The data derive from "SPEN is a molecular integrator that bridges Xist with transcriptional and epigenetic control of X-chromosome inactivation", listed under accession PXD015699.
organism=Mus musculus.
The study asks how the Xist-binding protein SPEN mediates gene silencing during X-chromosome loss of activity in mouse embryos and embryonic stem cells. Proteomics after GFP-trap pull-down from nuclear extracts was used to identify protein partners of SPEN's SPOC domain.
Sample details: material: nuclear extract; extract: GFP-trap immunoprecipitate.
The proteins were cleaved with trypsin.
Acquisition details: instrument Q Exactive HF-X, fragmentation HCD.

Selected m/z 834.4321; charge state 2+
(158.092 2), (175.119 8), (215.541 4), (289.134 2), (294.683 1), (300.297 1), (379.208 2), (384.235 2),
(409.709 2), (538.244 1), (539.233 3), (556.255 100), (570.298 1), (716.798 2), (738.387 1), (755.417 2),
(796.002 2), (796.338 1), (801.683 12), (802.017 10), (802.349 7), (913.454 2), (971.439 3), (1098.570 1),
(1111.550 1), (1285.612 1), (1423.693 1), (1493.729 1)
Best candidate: VQRGENQTPVQGQAR
Probability: 0.90
Modifications: none
Calculated monoisotopic mass: 1666.8499 Da
Mass error: -0.2 ppm
Intensity explained: 12%
Bonds covered: 4 of 14
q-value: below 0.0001
Source protein: Baz2a protein (Baz2a, Q8CGH2)
Species: Mus musculus
Neutral mass: 1666.850 Da
Residues the ladder does not order: V1-R3, G4-E5, N6-T8, P9-A14
Peak assignments:
175.12 y1 +R
755.42 y7
1098.57 y10 +NQT
384.24 b3 +VQR
570.30 b5 +GE
913.45 b8 +NQT
1493.73 b14
158.09 y1-17
738.39 y7-17
1423.69 y13-17